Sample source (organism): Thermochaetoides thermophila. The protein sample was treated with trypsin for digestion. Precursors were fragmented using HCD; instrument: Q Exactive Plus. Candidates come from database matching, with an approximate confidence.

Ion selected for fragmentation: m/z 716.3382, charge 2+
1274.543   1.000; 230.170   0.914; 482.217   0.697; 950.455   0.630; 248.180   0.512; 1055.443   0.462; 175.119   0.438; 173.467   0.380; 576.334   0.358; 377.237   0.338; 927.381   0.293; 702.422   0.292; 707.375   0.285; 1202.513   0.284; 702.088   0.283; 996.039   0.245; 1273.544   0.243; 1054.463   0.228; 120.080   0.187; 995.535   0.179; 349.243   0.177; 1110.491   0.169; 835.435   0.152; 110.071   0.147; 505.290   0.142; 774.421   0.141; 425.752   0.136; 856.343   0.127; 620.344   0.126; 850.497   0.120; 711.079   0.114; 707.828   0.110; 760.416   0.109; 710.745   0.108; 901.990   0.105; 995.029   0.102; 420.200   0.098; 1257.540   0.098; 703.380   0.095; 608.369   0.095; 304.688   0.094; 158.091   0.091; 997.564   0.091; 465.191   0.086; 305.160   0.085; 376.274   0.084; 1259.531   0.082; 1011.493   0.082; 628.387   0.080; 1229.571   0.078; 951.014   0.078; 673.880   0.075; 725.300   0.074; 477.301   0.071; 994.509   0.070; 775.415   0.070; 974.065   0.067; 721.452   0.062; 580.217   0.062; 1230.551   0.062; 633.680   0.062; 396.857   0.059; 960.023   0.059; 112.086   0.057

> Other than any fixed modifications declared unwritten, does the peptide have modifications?
Yes, list a TMT 6/10/11-plex tag on the N-terminus and carbamidomethylation on C7.

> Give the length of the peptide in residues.
Length: 9 residues.

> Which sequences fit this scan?
(tmt)-FQAMQDC(cam)FR
Certainty: 99%

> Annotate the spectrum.
230.170 cleaved tag, 482.217 y3, 950.455 b6, 1055.443 y8, 175.119 y1, 576.334 b3, 377.237 b1, 927.381 y7, 707.375 b4, 120.080 immonium F, 349.243 a1, 1110.491 b7, 835.435 b5, 505.290 b2, 856.343 y6, 707.828 precursor-NH3^2, 158.091 y1-NH3, 465.191 y3-NH3, 305.160 y2-NH3, 725.300 y5, 477.301 a2, 580.217 y4-NH3, 112.086 immonium R-NH3

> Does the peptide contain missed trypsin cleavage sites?
None.

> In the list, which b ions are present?
b1, b2, b3, b4, b5, b6 and b7.

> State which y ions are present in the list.
y1, y3, y5, y6, y7 and y8.